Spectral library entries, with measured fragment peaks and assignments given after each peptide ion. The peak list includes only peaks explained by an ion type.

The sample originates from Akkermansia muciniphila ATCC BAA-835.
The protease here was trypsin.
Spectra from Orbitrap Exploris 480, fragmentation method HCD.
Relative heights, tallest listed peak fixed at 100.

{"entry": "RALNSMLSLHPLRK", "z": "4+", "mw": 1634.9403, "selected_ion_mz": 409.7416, "ions": {"104.053": [31, "immonium M"], "110.071": [48, "immonium H"], "129.102": [56, "y1-18"], "147.113": [7, "y1"], "228.145": [16, "b2"], "251.150": [7, "internal-LH"], "257.177": [9, "y4^2"], "262.650": [14, "b5-18^2"], "313.233": [10, "a3"], "320.171": [7, "internal-SLH-18"], "325.709": [24, "y5^2"], "338.183": [11, "internal-SLH"], "341.229": [29, "b3"], "382.250": [6, "y6^2"], "425.766": [42, "y7^2"], "438.242": [6, "b4-17"], "451.266": [9, "internal-LSLH"], "455.272": [41, "b4"], "473.301": [6, "y8-18^2"], "482.308": [77, "y8^2"], "513.350": [100, "y4"], "524.293": [15, "b5-18"], "542.304": [50, "b5"], "547.827": [12, "y9^2"], "591.345": [7, "y10^2"], "656.313": [8, "b6-17"], "673.349": [9, "b6"], "763.500": [9, "y6"], "850.532": [11, "y7"]}}
Chance of being right: 99%

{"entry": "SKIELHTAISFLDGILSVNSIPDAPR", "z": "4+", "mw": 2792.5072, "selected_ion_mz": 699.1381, "ions": {"110.071": [3, "immonium H"], "120.080": [5, "immonium F"], "159.113": [3, "internal-SV-28"], "184.072": [3, "internal-NS-18"], "187.108": [3, "internal-SV"], "201.124": [3, "internal-IS"], "202.082": [3, "internal-NS"], "272.172": [4, "y2"], "278.148": [21, "y5^2"], "283.141": [3, "internal-SVN-18"], "286.138": [3, "internal-LDG"], "301.150": [3, "internal-SVN"], "343.209": [21, "y3"], "458.236": [6, "y4"], "497.288": [4, "b9^2"], "538.268": [3, "y5-17"], "540.808": [4, "b10^2"], "555.288": [100, "y5"], "605.337": [5, "b11-18^2"], "614.341": [10, "b11^2"], "668.372": [8, "y6"], "670.884": [7, "b12^2"], "709.395": [3, "b20^3"], "728.396": [8, "b13^2"], "747.899": [7, "b14-18^2"], "755.406": [13, "y7"], "756.907": [42, "b14^2"], "804.447": [4, "b15-18^2"], "804.946": [5, "b15-18^2 iso1"], "813.447": [21, "b15^2"], "851.438": [3, "y8-18"], "852.423": [6, "y8-17"], "869.447": [32, "y8"], "869.991": [5, "b16^2"], "880.486": [4, "b8"], "904.501": [8, "b17-18^2"], "913.508": [5, "b17^2"], "968.518": [6, "y9"], "993.569": [9, "b9"], "1038.523": [3, "y10-17"], "1054.576": [4, "b20-18^2"], "1055.550": [13, "y10"], "1063.577": [4, "b20^2"], "1080.594": [4, "b10"], "1168.626": [3, "y11"], "1512.807": [3, "b14"]}}
Chance of being right: 98%

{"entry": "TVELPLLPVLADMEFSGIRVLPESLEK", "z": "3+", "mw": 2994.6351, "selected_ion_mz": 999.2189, "ions": {"104.053": [6, "immonium M"], "120.081": [7, "immonium F"], "129.102": [11, "y1-18"], "169.134": [6, "internal-PV-28"], "173.128": [42, "a2"], "183.149": [13, "internal-LP-28"], "197.129": [9, "internal-PV"], "201.124": [40, "b2"], "211.144": [29, "internal-LP"], "215.139": [5, "internal-EL-28"], "243.134": [4, "internal-EL"], "310.213": [5, "internal-LPV"], "312.155": [3, "b3-18"], "324.228": [21, "internal-LPL"], "330.166": [64, "b3"], "415.257": [5, "a4"], "443.251": [12, "b4"], "453.272": [5, "internal-ELPL"], "476.273": [6, "y4"], "496.276": [5, "internal-PVLAD"], "520.350": [4, "internal-PLLPV"], "540.303": [4, "b5"], "633.434": [4, "internal-PLLPVL"], "635.376": [3, "b6-18"], "653.388": [9, "b6"], "702.367": [19, "y6"], "748.463": [4, "b7-18"], "766.475": [6, "b7"], "867.960": [4, "y15^2"], "925.483": [4, "y16^2"], "960.997": [6, "y17^2"], "1017.545": [9, "y18^2"], "1106.600": [5, "y20-18^2"], "1115.601": [100, "y20^2"], "1172.139": [14, "y21^2"], "1228.675": [6, "y22^2"], "1240.717": [3, "y11"], "1268.704": [4, "y23-17^2"], "1277.216": [52, "y23^2"], "1327.773": [3, "y12"], "1333.763": [4, "y24^2"], "1474.827": [3, "y13"]}}
Chance of being right: 99%

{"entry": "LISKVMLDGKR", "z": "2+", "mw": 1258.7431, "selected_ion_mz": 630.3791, "ions": {"129.114": [3, "immonium R"], "175.119": [14, "y1"], "198.124": [4, "internal-SK-18"], "199.180": [54, "a2"], "216.134": [43, "internal-SK"], "227.175": [22, "b2"], "297.192": [4, "internal-SKV-18"], "314.206": [7, "b3"], "315.202": [7, "internal-SKV"], "329.219": [2, "internal-ISK"], "360.235": [35, "y3"], "409.734": [2, "y7^2"], "424.288": [2, "b4-18"], "428.284": [2, "internal-ISKV"], "442.304": [7, "b4"], "446.245": [3, "internal-SKVM"], "473.778": [20, "y8^2"], "475.261": [10, "y4"], "508.290": [3, "y9-18^2"], "508.785": [3, "y9-17^2"], "513.375": [3, "a5"], "517.294": [83, "y9^2"], "523.362": [7, "b5-18"], "541.370": [17, "b5"], "573.837": [20, "y10^2"], "588.347": [24, "y5"], "621.374": [15, "precursor-18^2"], "672.415": [5, "b6"], "702.363": [3, "y6-17"], "719.386": [77, "y6"], "785.489": [4, "b7"], "801.427": [2, "y7-17"], "818.455": [88, "y7"], "900.524": [5, "b8"], "946.550": [20, "y8"], "1015.581": [4, "y9-18"], "1016.566": [5, "y9-17"], "1033.582": [100, "y9"], "1085.646": [4, "b10"], "1146.673": [3, "y10"]}}
Chance of being right: 99%